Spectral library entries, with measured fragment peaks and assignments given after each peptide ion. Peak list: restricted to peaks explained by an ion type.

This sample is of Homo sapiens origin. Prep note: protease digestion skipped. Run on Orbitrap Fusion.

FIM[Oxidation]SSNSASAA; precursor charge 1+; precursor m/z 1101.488
<pre>
1012.44=100 (b10)
854.37=49 (b8)
941.40=42 (b9)
994.43=37 (b10-H2O)
408.20=37 (b3)
1083.48=28 (prec-H2O)
233.16=28 (a2)
783.33=22 (b7)
235.07=22 (int(M[Oxidation]S))
261.16=16 (b2)
836.36=16 (b8-H2O)
995.41=15 (b10-NH3)
1084.46=14 (prec-NH3)
837.35=13 (b8-NH3)
696.30=13 (b6)
923.39=11 (b9-H2O)
202.08=11 (int(SN))
271.10=9 (int(SSN-H2O))
495.23=9 (b4)
217.06=9 (int(M[Oxidation]S-H2O))
436.15=9 (int(M[Oxidation]SSN))
1037.49=9 (prec-CH4SO)
564.25=9 (b5-H2O)
841.34=8 (y9)
207.08=8 (int(M[Oxidation]S-CO))
924.38=7 (b9-NH3)
261.13=7 (int(IM[Oxidation]))
289.12=6 (int(SSN))
582.26=5 (b5)
790.38=5 (b8-CH4SO)
678.29=5 (b6-H2O)
765.33=5 (b7-H2O)
344.20=5 (b3-CH4SO)
607.27=5 (y7)
694.30=5 (y8)
</pre>
ID confidence: high

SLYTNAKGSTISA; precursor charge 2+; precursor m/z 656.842
<pre>
1136.59=100 (b11)
1112.56=54 (y11)
173.13=51 (a2)
1023.51=47 (b10)
136.08=45 (imm Y)
177.09=44 (y2)
612.32=32 (b12^2+)
949.50=31 (y10)
648.33=27 (prec-NH3^2+)
647.84=24 (prec-H2O^2+)
201.12=21 (b2)
556.78=20 (y11^2+)
848.45=15 (y9)
734.40=14 (y8)
364.19=13 (b3)
1005.49=11 (b10-H2O)
559.80=11 (b11-H2O^2+)
603.31=9 (b12-H2O^2+)
512.26=8 (b10^2+)
450.20=7 (int(YTNA))
265.12=6 (int(YT))
247.11=6 (int(YT-H2O))
</pre>
ID confidence: high

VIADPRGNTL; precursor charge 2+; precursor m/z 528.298
<pre>
1055.58=100 (prec)
657.37=77 (y6)
843.43=46 (y8)
185.16=28 (a2)
86.10=23 (imm L/I)
213.16=15 (b2)
772.39=7 (y7)
399.22=3 (b4)
640.34=3 (y6-NH3)
956.52=2 (y9)
478.76=2 (y9^2+)
254.16=2 (int(PR))
639.36=2 (y6-H2O)
825.43=2 (y8-H2O)
284.20=2 (b3)
215.14=2 (y2-H2O)
526.27=2 (int(PRGNT))
425.23=1 (int(PRGN))
543.29=1 (y5-NH3)
462.75=1 (b9^2+)
422.22=1 (y8^2+)
216.10=1 (int(NT))
924.49=1 (b9)
187.07=1 (int(AD))
</pre>
ID confidence: high

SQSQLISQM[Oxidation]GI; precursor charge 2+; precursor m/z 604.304
<pre>
551.25=100 (y5)
1207.60=85 (prec)
657.36=76 (b6)
216.10=30 (b2)
544.27=22 (b5)
336.16=20 (y3)
639.35=13 (b6-H2O)
664.33=12 (y6)
329.18=8 (int(SQL))
526.26=7 (b5-H2O)
464.22=6 (y4)
640.34=5 (b6-NH3)
777.42=5 (y7)
189.12=5 (y2)
363.13=5 (int(SQM[Oxidation]))
442.27=5 (int(SQLI))
431.19=5 (b4)
199.07=5 (b2-NH3)
872.44=4 (b8)
272.16=4 (y3-CH4SO)
527.25=4 (b5-NH3)
533.24=4 (y5-H2O)
205.06=4 (int(M[Oxidation]G))
420.16=4 (int(SQM[Oxidation]G))
132.10=4 (y1)
413.18=4 (b4-H2O)
101.07=3 (imm Q)
744.39=3 (b7)
446.21=3 (y4-H2O)
198.09=3 (b2-H2O)
303.13=3 (b3)
1019.49=3 (b9)
992.51=2 (y9)
629.36=2 (a6)
344.16=2 (int(QSQ))
285.12=2 (b3-H2O)
</pre>
ID confidence: high

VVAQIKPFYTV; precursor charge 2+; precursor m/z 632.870
<pre>
1264.73=100 (prec)
1066.60=27 (y9)
1147.66=14 (b10)
171.15=13 (a2)
1046.61=12 (b9)
199.14=11 (b2)
754.42=10 (y6)
626.32=8 (y5)
867.50=8 (y7)
219.13=7 (y2)
511.32=5 (b5)
136.08=3 (imm Y)
408.19=3 (int(PFY))
398.24=3 (b4)
118.09=3 (y1)
565.32=3 (b10-H2O^2+)
120.08=2 (imm F)
995.56=2 (y8)
883.54=2 (b8)
536.29=2 (int(KPFY))
524.80=2 (y9-H2O^2+)
270.18=2 (b3)
978.53=2 (y8-NH3)
299.17=2 (int(VAQ))
313.19=2 (int(AQI))
639.43=2 (b6)
1048.59=2 (y9-H2O)
101.07=2 (imm Q)
382.20=1 (y3)
509.24=1 (int(PFYT))
</pre>
ID confidence: high